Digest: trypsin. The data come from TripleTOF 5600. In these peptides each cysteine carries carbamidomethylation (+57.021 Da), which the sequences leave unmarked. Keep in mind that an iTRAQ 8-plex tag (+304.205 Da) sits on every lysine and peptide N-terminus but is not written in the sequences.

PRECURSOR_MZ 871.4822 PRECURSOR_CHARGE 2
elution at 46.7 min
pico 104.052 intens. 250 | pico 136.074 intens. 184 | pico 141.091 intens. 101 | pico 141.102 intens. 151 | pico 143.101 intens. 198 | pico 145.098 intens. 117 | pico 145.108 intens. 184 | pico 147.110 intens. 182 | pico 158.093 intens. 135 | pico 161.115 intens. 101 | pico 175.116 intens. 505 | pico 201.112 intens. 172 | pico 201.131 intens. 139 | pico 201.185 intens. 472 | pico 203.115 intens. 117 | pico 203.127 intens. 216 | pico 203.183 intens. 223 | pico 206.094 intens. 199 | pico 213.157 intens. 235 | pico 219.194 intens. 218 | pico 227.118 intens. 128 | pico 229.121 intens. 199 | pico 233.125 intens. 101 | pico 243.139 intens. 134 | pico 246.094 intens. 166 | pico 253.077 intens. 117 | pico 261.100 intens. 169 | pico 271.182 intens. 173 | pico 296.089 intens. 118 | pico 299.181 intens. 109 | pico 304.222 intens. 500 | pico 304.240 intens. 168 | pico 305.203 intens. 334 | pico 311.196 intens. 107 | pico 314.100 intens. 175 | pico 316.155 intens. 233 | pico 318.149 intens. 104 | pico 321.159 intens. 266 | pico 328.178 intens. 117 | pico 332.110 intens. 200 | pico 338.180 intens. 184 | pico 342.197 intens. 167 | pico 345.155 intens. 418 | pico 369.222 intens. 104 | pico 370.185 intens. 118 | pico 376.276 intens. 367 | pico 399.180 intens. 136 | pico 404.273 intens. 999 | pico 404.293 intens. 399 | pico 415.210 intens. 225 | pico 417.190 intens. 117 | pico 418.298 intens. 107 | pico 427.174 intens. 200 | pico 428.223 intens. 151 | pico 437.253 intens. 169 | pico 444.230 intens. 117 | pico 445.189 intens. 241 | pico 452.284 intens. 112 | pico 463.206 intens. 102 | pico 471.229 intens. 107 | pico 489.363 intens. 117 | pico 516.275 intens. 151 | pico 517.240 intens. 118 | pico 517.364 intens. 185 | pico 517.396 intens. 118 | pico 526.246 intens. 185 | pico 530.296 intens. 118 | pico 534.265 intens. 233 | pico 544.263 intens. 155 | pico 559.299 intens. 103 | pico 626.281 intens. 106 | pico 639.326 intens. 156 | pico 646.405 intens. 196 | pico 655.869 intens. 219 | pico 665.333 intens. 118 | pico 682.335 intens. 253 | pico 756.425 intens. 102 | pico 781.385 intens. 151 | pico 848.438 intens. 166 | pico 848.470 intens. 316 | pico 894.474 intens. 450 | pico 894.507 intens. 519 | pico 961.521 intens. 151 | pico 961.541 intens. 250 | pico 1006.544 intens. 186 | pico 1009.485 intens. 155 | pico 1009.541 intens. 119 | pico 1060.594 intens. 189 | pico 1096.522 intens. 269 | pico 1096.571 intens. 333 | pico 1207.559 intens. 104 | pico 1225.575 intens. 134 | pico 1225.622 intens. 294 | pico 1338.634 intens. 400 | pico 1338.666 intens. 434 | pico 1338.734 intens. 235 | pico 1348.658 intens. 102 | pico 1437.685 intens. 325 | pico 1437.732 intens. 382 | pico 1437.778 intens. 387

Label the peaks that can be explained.
y1 +R 175.116 | y2 +Y 338.180 | y3 +V 437.253 | y5 +MN 682.335 | y6 +V 781.385 | y7 +L 894.474 | y9 +SD 1096.522 | y10 +E 1225.575 | y11 +L 1338.666 | b1 +V 404.273 | b2 +L 517.364 | b3 +E 646.405 | b5 +SD 848.470 | b6 +L 961.541 | b7 +V 1060.594 | y1-NH3 158.093 | y2-NH3 321.159 | y4-NH3 534.265 | y10-H2O 1207.559 | a2 489.363 | int. VMN 345.155 | int. LESD 445.189 | immonium M 104.052 | immonium Y 136.074

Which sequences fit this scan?
VLESDLVMNVYR
Posterior probability: 99%